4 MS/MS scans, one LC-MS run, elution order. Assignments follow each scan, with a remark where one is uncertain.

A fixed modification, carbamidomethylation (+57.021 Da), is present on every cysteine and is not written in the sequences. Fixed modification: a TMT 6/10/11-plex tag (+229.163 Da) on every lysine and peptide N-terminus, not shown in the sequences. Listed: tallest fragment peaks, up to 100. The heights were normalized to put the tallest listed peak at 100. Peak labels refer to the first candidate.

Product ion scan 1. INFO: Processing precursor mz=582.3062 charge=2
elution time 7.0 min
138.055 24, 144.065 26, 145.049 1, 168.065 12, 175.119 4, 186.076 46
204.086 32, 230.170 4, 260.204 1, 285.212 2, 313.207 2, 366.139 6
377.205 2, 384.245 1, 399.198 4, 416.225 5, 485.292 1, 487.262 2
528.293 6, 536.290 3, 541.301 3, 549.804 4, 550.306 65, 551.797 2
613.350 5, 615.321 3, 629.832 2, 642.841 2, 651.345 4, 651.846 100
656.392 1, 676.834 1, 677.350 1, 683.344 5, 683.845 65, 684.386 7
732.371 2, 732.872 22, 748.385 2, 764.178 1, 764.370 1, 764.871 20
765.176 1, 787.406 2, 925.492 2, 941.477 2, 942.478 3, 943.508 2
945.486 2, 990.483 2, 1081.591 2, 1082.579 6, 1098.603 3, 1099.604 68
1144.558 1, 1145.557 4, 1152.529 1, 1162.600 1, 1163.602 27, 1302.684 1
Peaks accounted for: y1 at 175.119, y4 at 416.225, y5 at 487.262, y6 at 615.321, y8 at 787.406, b1 at 377.205, b4 at 677.350, b5 at 748.385, y4-NH3 at 399.198, b2-CH4SO at 384.245, b3-CH4SO at 485.292, b4-CH4SO at 613.350, b5-CH4SO at 684.386, b8-CH4SO at 925.492, precursor-CH4SO++ at 550.306, precursor at 1163.602, intact tag at 230.170
Rank 1: M[Oxidation]ATQAPGSR
Posterior probability: 80%
Runners-up: something unlisted, 20%

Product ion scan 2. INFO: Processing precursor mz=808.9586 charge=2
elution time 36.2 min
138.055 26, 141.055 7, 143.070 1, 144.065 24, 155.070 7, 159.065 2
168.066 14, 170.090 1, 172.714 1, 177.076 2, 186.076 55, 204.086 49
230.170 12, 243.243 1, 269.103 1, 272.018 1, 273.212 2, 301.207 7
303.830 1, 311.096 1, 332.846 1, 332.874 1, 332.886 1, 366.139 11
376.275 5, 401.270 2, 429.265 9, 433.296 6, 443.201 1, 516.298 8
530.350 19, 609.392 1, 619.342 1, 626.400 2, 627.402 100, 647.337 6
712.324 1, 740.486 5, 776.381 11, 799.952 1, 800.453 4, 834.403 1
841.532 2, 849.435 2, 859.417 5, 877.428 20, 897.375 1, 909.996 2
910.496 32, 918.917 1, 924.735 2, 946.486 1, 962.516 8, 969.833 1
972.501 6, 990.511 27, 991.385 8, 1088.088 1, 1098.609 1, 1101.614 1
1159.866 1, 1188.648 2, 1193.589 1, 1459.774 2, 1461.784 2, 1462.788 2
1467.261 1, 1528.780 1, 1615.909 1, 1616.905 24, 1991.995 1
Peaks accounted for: y1 at 376.275, y2 at 433.296, y3 at 530.350, y4 at 627.402, y5 at 740.486, y6 at 841.532, y8 at 1101.614, y9 at 1188.648, b1 at 301.207, b2 at 429.265, b3 at 516.298, b4 at 647.337, b5 at 776.381, b6 at 877.428, b7 at 990.511, y4-H2O at 609.392, b6-H2O at 859.417, b7-H2O at 972.501, a1 at 273.212, a2 at 401.270, a4 at 619.342, a6 at 849.435, a7 at 962.516, precursor-H2O++ at 799.952, precursor at 1616.905, intact tag at 230.170
Rank 1: AQSMETLPPGK
Posterior probability: 99%
Theoretical neutral mass: 1615.9009 Da

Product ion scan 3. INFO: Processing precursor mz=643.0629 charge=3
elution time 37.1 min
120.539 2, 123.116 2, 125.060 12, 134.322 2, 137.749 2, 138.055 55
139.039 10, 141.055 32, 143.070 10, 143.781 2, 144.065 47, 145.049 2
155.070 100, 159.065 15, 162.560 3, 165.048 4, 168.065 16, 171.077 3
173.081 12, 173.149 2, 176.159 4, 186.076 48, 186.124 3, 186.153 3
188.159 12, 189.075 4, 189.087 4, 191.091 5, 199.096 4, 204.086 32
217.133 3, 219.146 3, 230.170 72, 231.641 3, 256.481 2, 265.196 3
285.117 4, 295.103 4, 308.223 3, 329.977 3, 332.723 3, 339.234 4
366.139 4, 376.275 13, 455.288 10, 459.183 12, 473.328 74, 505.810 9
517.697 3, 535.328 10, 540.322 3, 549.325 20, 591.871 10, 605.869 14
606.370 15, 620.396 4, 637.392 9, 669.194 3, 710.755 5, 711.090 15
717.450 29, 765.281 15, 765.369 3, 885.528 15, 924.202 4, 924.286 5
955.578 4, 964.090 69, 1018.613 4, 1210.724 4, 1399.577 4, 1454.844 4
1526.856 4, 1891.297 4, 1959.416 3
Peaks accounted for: y1 at 376.275, y2 at 473.328, y3 at 620.396, y4 at 717.450, y7 at 1018.613, b4++ at 455.288, b5++ at 505.810, b6++ at 549.325, b7 at 1210.724, b7++ at 605.869, b9 at 1454.844, b6-H2O++ at 540.322, a1 at 339.234, precursor-NH3+++ at 637.392, precursor++ at 964.090, intact tag at 230.170, b7++ isotope at 606.370
Rank 1: HKANTSLPFPK
Posterior probability: 95%
Theoretical neutral mass: 1926.1660 Da

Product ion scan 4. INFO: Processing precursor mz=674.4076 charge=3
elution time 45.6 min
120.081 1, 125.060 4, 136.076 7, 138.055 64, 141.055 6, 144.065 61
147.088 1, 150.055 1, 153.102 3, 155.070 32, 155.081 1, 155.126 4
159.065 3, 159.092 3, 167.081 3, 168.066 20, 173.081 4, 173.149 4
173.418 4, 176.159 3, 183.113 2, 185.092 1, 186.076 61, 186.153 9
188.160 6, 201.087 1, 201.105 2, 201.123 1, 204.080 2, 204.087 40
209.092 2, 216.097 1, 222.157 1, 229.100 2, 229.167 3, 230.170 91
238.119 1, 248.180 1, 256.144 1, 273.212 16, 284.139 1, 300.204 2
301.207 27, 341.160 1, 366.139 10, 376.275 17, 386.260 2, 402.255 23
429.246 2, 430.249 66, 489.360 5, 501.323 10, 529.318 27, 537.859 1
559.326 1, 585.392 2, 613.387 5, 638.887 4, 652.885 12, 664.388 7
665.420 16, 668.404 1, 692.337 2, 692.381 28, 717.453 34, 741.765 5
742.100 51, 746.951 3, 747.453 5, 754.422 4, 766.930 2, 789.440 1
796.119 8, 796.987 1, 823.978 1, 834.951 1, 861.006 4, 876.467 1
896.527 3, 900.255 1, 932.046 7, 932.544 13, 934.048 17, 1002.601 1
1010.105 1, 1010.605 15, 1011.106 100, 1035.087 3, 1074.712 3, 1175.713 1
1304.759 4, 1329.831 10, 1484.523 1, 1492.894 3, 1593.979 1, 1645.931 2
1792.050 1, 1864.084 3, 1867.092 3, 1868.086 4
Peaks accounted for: y1 at 376.275, y2 at 489.360, y4 at 717.453, y5 at 1074.712, y5++ at 537.859, y8 at 1329.831, y8++ at 665.420, y9 at 1492.894, y9++ at 746.951, y11++ at 861.006, b1 at 301.207, b2 at 430.249, b3 at 529.318, b4 at 692.381, b5 at 789.440, b6 at 876.467, b8 at 1304.759, b8++ at 652.885, b10++ at 766.930, b11 at 1645.931, a1 at 273.212, a2 at 402.255, a3 at 501.323, a4 at 664.388, precursor-H2O+++ at 668.404, precursor++ at 1011.106, int. PSAK at 613.387, Y immonium at 136.076, intact tag at 230.170, y9++ isotope at 747.453
Rank 1: AEVYPSAKPMIK
Posterior probability: 98%
Theoretical neutral mass: 2020.2000 Da

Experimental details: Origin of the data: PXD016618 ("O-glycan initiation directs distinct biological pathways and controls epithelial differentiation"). The sample is from Homo sapiens. The study asks which biological pathways depend on each of the three main O-glycan initiating enzymes (GalNAc-T1, T2, T3) in keratinocytes. Isogenic HaCaT knockout lines were compared with wild type using transcriptomics, phosphoproteomics and differential O-glycoproteomics. These runs are high pH fractions of one TMT10plex-labelled mix of wild type and knockout clones, enriched for O-glycopeptides by Jacalin lectin. Conditions of this sample: run type: fraction series; strain: HaCaT; material: keratinocyte cell line; extract: Jacalin lectin enriched desialylated O-glycopeptides; method: TMT10plex, Orbitrap Fusion, HCD/ETD; mixed conditions: wild type, GALNT1 knockout, GALNT2 knockout, GALNT3 knockout (three clones each); fraction: high pH fraction 8. The protease used was trypsin.